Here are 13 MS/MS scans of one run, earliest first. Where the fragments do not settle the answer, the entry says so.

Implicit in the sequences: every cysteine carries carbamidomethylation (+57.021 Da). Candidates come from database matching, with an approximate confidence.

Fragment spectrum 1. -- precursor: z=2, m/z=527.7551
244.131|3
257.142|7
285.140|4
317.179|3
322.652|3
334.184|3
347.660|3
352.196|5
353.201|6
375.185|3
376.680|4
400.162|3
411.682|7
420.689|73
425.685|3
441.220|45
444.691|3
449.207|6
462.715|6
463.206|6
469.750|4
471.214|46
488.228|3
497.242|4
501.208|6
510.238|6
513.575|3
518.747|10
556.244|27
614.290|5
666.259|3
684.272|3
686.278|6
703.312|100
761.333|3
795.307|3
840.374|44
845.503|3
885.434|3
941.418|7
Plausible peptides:
1) ITHFDHER (99%)
Peak annotations:
y3: 441.220
y4: 556.244
y5: 703.312
y6: 840.374
y6 2+: 420.689
y7: 941.418
y7 2+: 471.214
b3: 352.196
b5: 614.290
y6-H2O 2+: 411.682
b3-H2O: 334.184
p-H2O 2+: 518.747
internal HFD: 400.162
internal THFD: 501.208

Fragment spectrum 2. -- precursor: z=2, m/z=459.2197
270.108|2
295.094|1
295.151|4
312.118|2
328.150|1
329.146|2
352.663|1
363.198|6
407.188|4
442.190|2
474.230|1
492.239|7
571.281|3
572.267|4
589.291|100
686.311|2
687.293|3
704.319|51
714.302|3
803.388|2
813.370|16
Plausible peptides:
1) NVDPETSR (99%)
Peak annotations:
y3: 363.198
y4: 492.239
y5: 589.291
y5 2+: 295.151
y6: 704.319
y6 2+: 352.663
y7: 803.388
b3: 329.146
y4-H2O: 474.230
y5-H2O: 571.281
y5-NH3: 572.267
y6-H2O: 686.311
y6-NH3: 687.293
b3-NH3: 312.118
internal PET: 328.150

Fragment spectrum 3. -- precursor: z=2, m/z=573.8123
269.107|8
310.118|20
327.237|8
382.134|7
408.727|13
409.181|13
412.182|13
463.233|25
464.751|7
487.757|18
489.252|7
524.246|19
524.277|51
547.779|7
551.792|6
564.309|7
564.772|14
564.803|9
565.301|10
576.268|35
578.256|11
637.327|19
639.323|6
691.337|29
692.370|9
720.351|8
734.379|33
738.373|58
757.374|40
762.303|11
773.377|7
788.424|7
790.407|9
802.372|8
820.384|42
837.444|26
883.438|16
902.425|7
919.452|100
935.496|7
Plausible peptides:
1) VKVEIDGMQK (99%)
Peak annotations:
y4: 463.233
y5: 578.256
y6: 691.337
y7: 820.384
y8: 919.452
y9 2+: 524.277
b3: 327.237
y7-H2O: 802.372
y8-NH3: 902.425
p-H2O 2+: 564.803
p-NH3 2+: 565.301

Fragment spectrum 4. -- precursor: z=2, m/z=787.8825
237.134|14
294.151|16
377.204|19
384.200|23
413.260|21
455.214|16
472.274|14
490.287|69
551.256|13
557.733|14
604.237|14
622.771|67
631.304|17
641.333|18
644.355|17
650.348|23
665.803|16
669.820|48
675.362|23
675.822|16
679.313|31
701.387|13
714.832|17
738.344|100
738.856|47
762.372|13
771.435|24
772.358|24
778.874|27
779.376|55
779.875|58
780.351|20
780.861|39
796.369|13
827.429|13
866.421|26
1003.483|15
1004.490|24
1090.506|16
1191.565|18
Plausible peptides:
1) VHFTSHSEFGDLAK (99%)
Peak annotations:
y6: 650.348
y8: 866.421
y9: 1003.483
y10: 1090.506
y11: 1191.565
y12 2+: 669.820
y13 2+: 738.344
b2: 237.134
b3: 384.200
b7: 796.369
b11 2+: 622.771
b12 2+: 679.313
b13 2+: 714.832
y7-NH3: 762.372
p-H2O 2+: 778.874
p-NH3 2+: 779.376
p-NH3 2+ isotope: 779.875

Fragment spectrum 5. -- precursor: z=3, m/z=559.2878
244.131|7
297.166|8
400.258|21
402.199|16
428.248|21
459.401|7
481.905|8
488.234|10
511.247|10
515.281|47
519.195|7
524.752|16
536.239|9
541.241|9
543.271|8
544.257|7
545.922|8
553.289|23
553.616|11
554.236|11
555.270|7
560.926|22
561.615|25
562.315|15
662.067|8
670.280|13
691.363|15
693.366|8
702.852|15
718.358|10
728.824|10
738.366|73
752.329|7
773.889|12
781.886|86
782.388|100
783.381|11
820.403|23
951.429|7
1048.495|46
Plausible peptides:
1) LSADKIPMEESQSLK (99%)
Peak annotations:
y5: 562.315
y6: 691.363
y7: 820.403
y8: 951.429
y9: 1048.495
y9 2+: 524.752
y12 2+: 702.852
y13 2+: 738.366
y14 2+: 781.886
b5: 515.281
p-H2O 3+: 553.289
p-NH3 3+: 553.616
internal SADK: 402.199
internal ADKI: 428.248
y14 2+ isotope: 782.388

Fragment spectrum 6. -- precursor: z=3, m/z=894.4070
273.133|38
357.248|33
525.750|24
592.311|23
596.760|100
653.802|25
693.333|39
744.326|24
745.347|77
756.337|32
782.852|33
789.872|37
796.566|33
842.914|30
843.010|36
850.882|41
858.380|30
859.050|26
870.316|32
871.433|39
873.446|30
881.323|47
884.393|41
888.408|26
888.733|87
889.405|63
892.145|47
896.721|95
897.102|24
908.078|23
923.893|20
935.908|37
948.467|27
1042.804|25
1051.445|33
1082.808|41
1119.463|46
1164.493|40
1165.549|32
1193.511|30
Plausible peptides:
1) RDEFNASKEDPNEEFEYHSPLK (60%)
Peak annotations:
y3: 357.248
y7: 873.446
y12 2+: 745.347
b10 2+: 596.760
b18 2+: 1119.463
y14-H2O 2+: 858.380
p-H2O 3+: 888.408
p-NH3 3+: 888.733

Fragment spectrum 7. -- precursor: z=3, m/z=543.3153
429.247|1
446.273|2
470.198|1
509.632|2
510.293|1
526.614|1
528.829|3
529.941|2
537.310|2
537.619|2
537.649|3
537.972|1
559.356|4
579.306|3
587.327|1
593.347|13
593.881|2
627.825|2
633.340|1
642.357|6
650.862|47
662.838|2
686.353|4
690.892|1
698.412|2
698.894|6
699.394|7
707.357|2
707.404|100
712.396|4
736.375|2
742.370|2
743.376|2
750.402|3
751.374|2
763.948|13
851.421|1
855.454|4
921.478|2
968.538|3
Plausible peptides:
1) TLIDEDRIILGNKK (99%)
Peak annotations:
y4: 446.273
y5: 559.356
y9 2+: 528.829
y10 2+: 593.347
y11 2+: 650.862
y12 2+: 707.404
y13 2+: 763.948
y13 3+: 509.632
y4-NH3: 429.247
y11-NH3 2+: 642.357
y12-NH3 2+: 698.894
p-H2O 3+: 537.310
p-H2O 3+ isotope: 537.649
y12-NH3 2+ isotope: 699.394

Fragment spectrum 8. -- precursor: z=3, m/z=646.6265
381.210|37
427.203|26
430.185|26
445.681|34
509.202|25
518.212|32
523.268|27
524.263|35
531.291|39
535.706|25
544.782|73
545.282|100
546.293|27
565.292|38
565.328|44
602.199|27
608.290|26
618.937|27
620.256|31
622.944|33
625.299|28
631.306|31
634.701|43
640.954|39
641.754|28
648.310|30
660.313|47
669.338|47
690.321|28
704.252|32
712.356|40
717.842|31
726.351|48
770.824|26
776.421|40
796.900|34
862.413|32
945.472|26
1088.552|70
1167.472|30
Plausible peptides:
1) YM[Oxidation]M[Oxidation]EDIHEVGGIPGVMK (60%)
Peak annotations:
y5: 531.291
p-CH4SO 3+: 625.299
p-NH3 3+: 640.954

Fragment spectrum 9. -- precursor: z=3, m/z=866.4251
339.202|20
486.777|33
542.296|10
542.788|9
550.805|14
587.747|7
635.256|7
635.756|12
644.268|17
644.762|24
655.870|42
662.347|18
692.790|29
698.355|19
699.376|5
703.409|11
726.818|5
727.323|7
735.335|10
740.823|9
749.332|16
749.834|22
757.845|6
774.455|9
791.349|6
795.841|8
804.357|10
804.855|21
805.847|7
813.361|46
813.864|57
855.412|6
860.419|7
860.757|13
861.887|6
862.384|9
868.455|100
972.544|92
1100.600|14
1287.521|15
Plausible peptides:
1) RSSSFYEDNSNPLQPTATISNLR (90%)
Peak annotations:
y6: 703.409
y9: 972.544
y9 2+: 486.777
y10: 1100.600
y10 2+: 550.805
y12 2+: 655.870
b11: 1287.521
b11 2+: 644.268
b12 2+: 692.790
b13 2+: 749.332
b14 2+: 813.361
b15 2+: 861.887
y10-NH3 2+: 542.296
b11-H2O 2+: 635.256
b11-NH3 2+: 635.756
b13-NH3 2+: 740.823
b14-H2O 2+: 804.357
b14-NH3 2+: 804.855
p-H2O 3+: 860.419
internal PLQ: 339.202
b13 2+ isotope: 749.834
b14 2+ isotope: 813.864
p-H2O 3+ isotope: 860.757
b15 2+ isotope: 862.384

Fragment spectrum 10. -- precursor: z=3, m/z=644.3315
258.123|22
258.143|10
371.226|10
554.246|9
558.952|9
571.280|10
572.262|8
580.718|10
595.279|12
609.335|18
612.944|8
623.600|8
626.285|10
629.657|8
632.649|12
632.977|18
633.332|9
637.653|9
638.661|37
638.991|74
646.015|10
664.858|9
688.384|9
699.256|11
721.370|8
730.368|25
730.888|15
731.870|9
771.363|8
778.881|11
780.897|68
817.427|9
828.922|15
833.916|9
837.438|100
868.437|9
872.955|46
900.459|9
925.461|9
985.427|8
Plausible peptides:
1) WALTENNPIIKPYDEK (90%)
Peak annotations:
y4: 554.246
y12 2+: 730.368
y13 2+: 780.897
y14 2+: 837.438
y15 2+: 872.955
b2: 258.123
y2-H2O: 258.143
y12-H2O 2+: 721.370
y14-NH3 2+: 828.922
p-NH3 3+: 638.661
p-NH3 3+ isotope: 638.991

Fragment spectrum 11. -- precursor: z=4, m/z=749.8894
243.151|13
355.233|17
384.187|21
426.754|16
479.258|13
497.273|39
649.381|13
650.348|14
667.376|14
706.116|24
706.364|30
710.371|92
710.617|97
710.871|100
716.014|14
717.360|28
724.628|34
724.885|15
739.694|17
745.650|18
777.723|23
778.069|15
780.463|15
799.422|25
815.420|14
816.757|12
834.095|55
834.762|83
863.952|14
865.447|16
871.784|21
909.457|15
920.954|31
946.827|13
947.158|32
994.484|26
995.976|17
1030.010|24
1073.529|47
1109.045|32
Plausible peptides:
1) TGPQLGLLASAFDEFKNEVNKNDVVYK (90%)
Peak annotations:
y15 2+: 920.954
y16 2+: 994.484
y17 2+: 1030.010
y18 2+: 1073.529
y18 3+: 716.014
y19 2+: 1109.045
y19 3+: 739.694
y22 3+: 834.095
y23 3+: 871.784
y25 3+: 946.827
y25 4+: 710.371
y26 4+: 724.628
b4: 384.187
b5: 497.273
b7: 667.376
b8: 780.463
b5-H2O: 479.258
b7-NH3: 650.348
internal GLLA: 355.233
y25 4+ isotope: 710.617
y25 4+ 2nd isotope: 710.871
y26 4+ isotope: 724.885
y25 3+ isotope: 947.158

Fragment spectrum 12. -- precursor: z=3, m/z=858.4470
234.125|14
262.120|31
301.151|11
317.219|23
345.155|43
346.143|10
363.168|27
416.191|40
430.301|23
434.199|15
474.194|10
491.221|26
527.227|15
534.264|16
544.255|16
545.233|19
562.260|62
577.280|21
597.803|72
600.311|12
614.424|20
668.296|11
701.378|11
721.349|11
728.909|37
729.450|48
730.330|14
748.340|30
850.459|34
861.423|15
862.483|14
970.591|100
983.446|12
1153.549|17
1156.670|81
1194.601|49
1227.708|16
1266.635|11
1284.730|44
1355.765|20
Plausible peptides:
1) TPTSSFTNFLGLIPSAYASSLDGVK (60%)
Peak annotations:
y12: 1194.601
y12 2+: 597.803
b9: 983.446
b11: 1153.549
b12: 1266.635

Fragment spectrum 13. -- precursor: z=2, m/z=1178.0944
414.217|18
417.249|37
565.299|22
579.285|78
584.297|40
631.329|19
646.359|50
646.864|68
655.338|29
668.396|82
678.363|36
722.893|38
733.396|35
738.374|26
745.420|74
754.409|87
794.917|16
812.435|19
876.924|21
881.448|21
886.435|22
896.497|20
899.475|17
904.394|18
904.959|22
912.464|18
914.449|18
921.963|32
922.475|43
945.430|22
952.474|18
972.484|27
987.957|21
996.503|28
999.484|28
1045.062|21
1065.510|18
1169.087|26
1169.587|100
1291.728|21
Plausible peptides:
1) ILDNQAVGTSTFLDTTVEFQR (90%)
Peak annotations:
y4: 579.285
y5: 678.363
y16 2+: 886.435
b5: 584.297
b6: 655.338
b7: 754.409
b9: 912.464
p-H2O 2+: 1169.087
p-NH3 2+: 1169.587

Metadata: The sample was taken from Flavobacterium sp. F52. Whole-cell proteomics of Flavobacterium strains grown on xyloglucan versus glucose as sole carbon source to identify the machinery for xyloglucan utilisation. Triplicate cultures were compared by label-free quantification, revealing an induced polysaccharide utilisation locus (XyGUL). Cultures harvested at mid-late growth, lysed by boiling in LDS buffer, single SDS-PAGE gel band excised, reduced/alkylated, trypsin digested; nanoLC-ESI-MS/MS on Orbitrap Fusion, 60 min gradient, 25 cm column; MaxQuant LFQ. Conditions of this sample: strain: DSM2064 (UW101); material: whole cells; medium: minimal A medium with xyloglucan. The protein sample was treated with trypsin for digestion. Data were collected on Orbitrap Fusion.